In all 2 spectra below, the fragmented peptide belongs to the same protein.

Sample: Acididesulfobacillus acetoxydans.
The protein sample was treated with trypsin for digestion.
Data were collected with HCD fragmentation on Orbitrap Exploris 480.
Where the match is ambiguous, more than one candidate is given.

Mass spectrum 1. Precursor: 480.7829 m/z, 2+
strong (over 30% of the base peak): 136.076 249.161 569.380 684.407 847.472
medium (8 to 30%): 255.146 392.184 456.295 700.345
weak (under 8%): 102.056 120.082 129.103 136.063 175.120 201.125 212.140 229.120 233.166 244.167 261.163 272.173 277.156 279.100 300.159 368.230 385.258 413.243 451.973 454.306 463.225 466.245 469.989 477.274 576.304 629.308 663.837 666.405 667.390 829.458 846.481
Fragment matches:
mz,ion
175.120,y1
272.173,y2
385.258,y3
456.295,y4
569.380,y5
684.407,y6
847.472,y7
277.156,b2
392.184,b3
576.304,b5
255.146,y2-17
368.230,y3-17
829.458,y7-18
249.161,a2
201.125,int(DL-28)
229.120,int(DL)
279.100,int(YD)
300.159,int(DLA)
413.243,int(DLAL)
463.225,int(YDLA)
136.076,imm(Y)
Suggested sequence: IYDLALPR
Match probability: 99%

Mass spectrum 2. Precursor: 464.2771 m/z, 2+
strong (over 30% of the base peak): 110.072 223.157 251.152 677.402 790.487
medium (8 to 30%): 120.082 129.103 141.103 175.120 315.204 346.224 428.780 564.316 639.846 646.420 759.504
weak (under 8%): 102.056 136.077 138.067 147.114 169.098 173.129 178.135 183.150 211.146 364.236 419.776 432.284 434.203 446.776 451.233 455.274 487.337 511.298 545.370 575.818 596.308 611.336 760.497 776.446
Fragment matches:
mz,ion
175.120,y1
451.233,y3
564.316,y4
677.402,y5
790.487,y6
251.152,b2
364.236,b3
434.203,y3-17
346.224,b3-18
223.157,a2
455.274,p-18^2+
102.056,imm(E)
110.072,imm(H)
120.082,imm(F)
Suggested sequence: HLLIFER
Match probability: 99%
Probably mixed in: APLTLLATK (2+, m/z 464.30): y1 147.114, b2 169.098, y4 432.284, y5 545.370, y6 646.420, y7 759.504

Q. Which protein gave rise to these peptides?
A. Heavy-metal chelation domain protein (DEACI_4112, A0A8S0WAA8).

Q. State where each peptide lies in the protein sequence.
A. IYDLALPR (6-13), HLLIFER (140-146).

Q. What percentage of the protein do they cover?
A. They cover 15 of 267 residues (6%).